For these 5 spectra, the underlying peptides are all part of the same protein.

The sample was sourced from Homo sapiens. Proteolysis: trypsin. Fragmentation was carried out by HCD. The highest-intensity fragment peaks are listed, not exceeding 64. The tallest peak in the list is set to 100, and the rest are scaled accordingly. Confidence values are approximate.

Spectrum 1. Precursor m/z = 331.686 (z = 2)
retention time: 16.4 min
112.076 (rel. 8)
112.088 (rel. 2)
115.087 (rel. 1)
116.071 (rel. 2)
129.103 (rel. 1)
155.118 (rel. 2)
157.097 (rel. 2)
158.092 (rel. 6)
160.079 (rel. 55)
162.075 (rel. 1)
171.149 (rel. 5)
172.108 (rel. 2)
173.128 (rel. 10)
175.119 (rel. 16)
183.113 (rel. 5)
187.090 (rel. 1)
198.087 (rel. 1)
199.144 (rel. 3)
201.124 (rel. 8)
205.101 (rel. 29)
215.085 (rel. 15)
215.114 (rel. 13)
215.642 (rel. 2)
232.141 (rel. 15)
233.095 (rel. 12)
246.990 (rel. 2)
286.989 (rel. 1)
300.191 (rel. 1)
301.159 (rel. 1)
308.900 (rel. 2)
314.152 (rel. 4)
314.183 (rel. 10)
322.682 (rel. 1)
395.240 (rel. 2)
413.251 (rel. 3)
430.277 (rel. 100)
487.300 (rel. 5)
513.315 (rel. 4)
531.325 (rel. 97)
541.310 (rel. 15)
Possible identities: {"MTVVGR": 0.90}
Fragment annotation:
y1	175.119
y2	232.141
y4	430.277
y4++	215.642
y5	531.325
b2	233.095
y1-NH3	158.092
y2-NH3	215.114
y3-NH3	314.183
y4-NH3	413.251
y5-H2O	513.315
b2-H2O	215.085
b3-H2O	314.152
a2	205.101
p-H2O++	322.682
internal VG-CO	129.103
internal VG	157.097
internal VV-CO	171.149
internal TV-CO	173.128
internal TV-H2O	183.113
internal VV	199.144
internal TV	201.124
internal TVV	300.191
R-NH3 immonium	112.088

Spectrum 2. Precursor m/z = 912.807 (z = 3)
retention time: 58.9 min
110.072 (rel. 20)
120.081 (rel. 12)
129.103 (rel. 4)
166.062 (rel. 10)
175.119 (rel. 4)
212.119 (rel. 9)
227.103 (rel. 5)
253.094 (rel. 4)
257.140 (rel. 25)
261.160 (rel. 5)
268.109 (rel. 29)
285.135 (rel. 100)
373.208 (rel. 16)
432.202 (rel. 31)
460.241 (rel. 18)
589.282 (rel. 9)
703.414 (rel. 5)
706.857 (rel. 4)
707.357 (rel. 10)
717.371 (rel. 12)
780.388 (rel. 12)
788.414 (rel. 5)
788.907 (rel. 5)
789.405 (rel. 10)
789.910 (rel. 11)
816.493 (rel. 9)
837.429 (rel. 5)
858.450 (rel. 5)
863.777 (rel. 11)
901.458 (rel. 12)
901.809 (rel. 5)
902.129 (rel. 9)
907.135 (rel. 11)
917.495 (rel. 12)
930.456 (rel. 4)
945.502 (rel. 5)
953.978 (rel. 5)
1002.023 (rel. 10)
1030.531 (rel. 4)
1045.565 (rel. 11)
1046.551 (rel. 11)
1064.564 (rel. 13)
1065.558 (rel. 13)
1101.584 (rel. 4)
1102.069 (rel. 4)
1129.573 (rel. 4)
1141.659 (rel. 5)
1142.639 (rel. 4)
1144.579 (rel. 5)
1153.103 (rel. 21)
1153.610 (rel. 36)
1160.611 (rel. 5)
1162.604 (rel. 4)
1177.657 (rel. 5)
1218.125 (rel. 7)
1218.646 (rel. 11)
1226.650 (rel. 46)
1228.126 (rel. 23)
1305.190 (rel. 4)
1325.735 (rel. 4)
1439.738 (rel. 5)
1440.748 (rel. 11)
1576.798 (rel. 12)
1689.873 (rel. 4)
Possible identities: {"FHFSQSLTVIHDFLFSLKESPEK": 0.99}
Fragment annotation:
y3	373.208
y4	460.241
y5	589.282
y6	717.371
y8	917.495
y9	1064.564
y10	1177.657
y12	1439.738
y13	1576.798
y13++	788.907
y14	1689.873
y16++	945.502
y18++	1045.565
y20++	1153.103
y21++	1226.650
b2	285.135
b3	432.202
b10	1160.611
b12++	706.857
b13++	780.388
b16++	953.978
y1-H2O	129.103
y9-H2O	1046.551
y20-NH3++	1144.579
y21-NH3++	1218.125
b8-H2O	930.456
b15-H2O++	901.458
b17-NH3++	1002.023
b18-H2O++	1065.558
a2	257.140
p-NH3+++	907.135
internal PE	227.103
internal HD	253.094
internal FL	261.160
H immonium	110.072
F immonium	120.081
y20++ isotope	1153.610

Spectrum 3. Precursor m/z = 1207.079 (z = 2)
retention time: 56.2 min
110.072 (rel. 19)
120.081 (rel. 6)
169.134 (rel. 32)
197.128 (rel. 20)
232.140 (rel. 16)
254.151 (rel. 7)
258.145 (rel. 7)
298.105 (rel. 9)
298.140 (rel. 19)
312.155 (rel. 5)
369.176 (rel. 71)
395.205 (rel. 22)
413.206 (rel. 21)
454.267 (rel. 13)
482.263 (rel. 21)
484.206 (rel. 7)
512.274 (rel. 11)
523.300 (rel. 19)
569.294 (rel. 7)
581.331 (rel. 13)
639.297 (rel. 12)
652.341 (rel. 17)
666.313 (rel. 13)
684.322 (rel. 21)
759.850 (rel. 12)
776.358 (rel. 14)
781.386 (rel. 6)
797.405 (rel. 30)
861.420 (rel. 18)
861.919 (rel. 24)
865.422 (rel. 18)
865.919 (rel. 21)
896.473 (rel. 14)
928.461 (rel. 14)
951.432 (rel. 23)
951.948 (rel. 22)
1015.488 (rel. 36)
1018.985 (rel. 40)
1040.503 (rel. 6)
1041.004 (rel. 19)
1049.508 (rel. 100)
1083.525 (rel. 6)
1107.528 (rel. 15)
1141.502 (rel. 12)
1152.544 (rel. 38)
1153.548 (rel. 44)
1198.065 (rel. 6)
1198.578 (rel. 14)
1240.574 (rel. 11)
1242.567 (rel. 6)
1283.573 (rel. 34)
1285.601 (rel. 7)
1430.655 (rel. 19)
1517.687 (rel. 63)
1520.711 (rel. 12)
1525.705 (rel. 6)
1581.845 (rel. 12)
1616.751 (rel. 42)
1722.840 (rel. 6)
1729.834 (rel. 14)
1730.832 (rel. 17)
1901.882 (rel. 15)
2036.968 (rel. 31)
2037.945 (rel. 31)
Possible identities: {"VTDPVGDIVSFMHSFEEKYGR": 0.99}
Fragment annotation:
y2	232.140
y3	395.205
y4	523.300
y5	652.341
y6	781.386
y7	928.461
y8	1015.488
y9	1152.544
y10	1283.573
y11	1430.655
y12	1517.687
y13	1616.751
y14	1729.834
y14++	865.422
y16	1901.882
y18++	1049.508
b4	413.206
b5	512.274
b6	569.294
b7	684.322
b8	797.405
b9	896.473
y18-H2O++	1040.503
y18-NH3++	1041.004
b3-H2O	298.140
b7-H2O	666.313
p-H2O++	1198.065
p-NH3++	1198.578
internal PV-CO	169.134
internal PV	197.128
internal PVG	254.151
internal EK	258.145
internal DPV	312.155
internal DPVG	369.176
internal PVGDI	482.263
internal PVGDIV	581.331
H immonium	110.072
F immonium	120.081
y14++ isotope	865.919
y9 isotope	1153.548
y14 isotope	1730.832

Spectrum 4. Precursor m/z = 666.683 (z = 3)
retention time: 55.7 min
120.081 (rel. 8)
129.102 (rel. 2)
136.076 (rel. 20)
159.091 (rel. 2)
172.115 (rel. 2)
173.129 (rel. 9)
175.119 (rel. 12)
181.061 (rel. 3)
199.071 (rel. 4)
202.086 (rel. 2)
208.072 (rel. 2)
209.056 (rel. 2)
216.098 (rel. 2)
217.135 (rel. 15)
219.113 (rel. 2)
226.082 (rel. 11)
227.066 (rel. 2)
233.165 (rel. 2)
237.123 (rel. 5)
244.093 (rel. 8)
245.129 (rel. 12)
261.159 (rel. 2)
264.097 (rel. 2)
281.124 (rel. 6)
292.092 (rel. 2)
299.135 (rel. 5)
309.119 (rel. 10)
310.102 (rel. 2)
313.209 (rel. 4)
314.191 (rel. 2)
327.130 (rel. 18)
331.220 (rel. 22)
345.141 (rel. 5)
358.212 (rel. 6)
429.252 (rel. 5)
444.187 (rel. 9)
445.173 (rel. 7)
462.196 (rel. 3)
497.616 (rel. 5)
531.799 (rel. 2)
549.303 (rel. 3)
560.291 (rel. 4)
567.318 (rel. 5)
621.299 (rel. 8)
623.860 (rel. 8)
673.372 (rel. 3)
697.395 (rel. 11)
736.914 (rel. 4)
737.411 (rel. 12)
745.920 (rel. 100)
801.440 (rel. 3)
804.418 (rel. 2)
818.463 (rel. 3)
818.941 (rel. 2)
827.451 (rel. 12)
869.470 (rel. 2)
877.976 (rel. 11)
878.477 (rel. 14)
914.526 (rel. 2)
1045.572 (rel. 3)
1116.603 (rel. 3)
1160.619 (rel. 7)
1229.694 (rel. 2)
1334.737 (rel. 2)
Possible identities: {"ENTYPFLAMIMLKDRR": 0.99}
Fragment annotation:
y1	175.119
y2	331.220
y6	818.463
y8++	531.799
y9++	567.318
y10++	623.860
y11++	697.395
y12++	745.920
y13++	827.451
y14++	877.976
b2	244.093
b3	345.141
y2-H2O	313.209
y2-NH3	314.191
y6-NH3	801.440
y7-NH3	914.526
y8-NH3	1045.572
y9-NH3	1116.603
y10-NH3	1229.694
y12-H2O++	736.914
y12-NH3++	737.411
y13-NH3++	818.941
y14-NH3++	869.470
b2-H2O	226.082
b2-NH3	227.066
b3-H2O	327.130
a2	216.098
internal PF-CO	217.135
internal FL-CO	233.165
internal PF	245.129
internal FL	261.159
internal PFL	358.212
internal PFLA	429.252
internal PFLAM	560.291
internal PFLAMI	673.372
F immonium	120.081
Y immonium	136.076
y14++ isotope	878.477

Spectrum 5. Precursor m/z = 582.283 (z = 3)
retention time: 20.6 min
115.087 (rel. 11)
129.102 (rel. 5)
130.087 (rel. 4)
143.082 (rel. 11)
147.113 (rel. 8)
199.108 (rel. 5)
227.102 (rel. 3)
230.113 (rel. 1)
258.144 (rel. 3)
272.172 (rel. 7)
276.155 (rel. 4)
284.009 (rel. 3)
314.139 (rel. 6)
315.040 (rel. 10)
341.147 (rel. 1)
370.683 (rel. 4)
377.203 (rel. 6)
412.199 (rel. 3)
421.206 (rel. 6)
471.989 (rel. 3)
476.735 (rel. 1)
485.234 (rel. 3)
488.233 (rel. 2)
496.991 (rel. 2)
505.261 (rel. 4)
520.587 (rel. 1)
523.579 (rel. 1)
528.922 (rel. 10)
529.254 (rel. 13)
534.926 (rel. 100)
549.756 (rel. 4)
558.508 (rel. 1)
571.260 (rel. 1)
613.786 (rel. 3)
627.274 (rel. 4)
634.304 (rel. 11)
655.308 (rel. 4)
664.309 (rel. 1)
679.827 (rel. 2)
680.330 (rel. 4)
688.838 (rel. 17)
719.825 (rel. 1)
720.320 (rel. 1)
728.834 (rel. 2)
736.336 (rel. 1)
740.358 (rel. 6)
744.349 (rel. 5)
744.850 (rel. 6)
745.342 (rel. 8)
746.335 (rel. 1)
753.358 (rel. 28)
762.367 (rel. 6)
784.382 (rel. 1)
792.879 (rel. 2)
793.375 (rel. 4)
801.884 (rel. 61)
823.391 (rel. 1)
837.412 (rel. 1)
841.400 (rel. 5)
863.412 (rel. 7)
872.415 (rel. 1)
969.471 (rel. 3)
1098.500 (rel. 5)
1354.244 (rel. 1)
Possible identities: {"AAPEERDLTQEQTEK": 0.99}
Fragment annotation:
y1	147.113
y2	276.155
y3	377.203
y4	505.261
y5	634.304
y6	762.367
y7	863.412
y11++	688.838
y12++	753.358
y13++	801.884
y13+++	534.926
b2	143.082
y1-H2O	129.102
y1-NH3	130.087
y2-H2O	258.144
y4-NH3	488.233
y6-H2O	744.349
y6-NH3	745.342
y11-H2O++	679.827
y11-NH3++	680.330
y12-NH3++	744.850
y13-H2O++	792.879
y13-NH3++	793.375
a2	115.087
internal PE-CO	199.108
internal PE	227.102
internal TQ	230.113
internal PEERD	627.274
internal PEERDL	740.358

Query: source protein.
FAS-associated factor 2 (FAF2, Q96CS3).

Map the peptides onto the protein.
AAPEERDLTQEQTEK (2-16), VTDPVGDIVSFMHSFEEKYGR (129-149), ENTYPFLAMIMLKDRR (227-242), MTVVGR (243-248), FHFSQSLTVIHDFLFSLKESPEK (378-400).

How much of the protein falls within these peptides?
Covered residues: 81/445 (18%).